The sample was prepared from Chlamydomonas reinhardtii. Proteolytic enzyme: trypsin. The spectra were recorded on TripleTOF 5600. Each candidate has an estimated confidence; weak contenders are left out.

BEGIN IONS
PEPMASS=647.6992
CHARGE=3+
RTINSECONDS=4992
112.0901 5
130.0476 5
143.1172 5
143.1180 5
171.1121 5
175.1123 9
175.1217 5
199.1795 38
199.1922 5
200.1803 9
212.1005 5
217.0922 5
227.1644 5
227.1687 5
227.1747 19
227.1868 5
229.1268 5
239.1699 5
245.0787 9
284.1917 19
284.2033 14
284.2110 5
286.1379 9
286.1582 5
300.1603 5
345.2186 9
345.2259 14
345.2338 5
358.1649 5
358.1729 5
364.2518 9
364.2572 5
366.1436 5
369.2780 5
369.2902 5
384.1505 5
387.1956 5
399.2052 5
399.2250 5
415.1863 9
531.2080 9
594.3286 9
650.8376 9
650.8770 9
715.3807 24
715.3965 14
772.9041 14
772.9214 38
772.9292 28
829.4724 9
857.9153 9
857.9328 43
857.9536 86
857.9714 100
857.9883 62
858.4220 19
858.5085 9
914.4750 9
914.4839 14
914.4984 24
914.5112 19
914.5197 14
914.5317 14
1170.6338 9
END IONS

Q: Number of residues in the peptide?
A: 17 residues.

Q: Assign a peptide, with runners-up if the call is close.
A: {"ILGLDELSEEDRLIVAR": "99%"}

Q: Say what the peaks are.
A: y(15)²⁺ (857.95) | a(2) (199.18) | y(12)²⁺ (715.38) | y(16)²⁺ (914.50) | b(2) (227.17) | b(3) (284.19) | y(3) (345.23) | y(13)²⁺ (772.90) | y(6)²⁺ (364.25) | int GLDE (415.19) | y(10)²⁺ (594.33) | y(11)²⁺ (650.88) | y(10)-NH3 (1170.63) | y(1) (175.12) | y(2)-NH3 (229.13) | int LDE (358.16) | int LGLD (399.23)

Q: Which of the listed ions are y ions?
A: y1, y3, y6, y10, y11, y12, y13, y15 and y16.

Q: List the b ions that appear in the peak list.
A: b2 and b3.

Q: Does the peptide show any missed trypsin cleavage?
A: 1 (after R12).

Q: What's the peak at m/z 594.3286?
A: The identity of the m/z 594.3286 peak is y(10)²⁺: the last 10 residues (SEEDRLIVAR), charge 2+.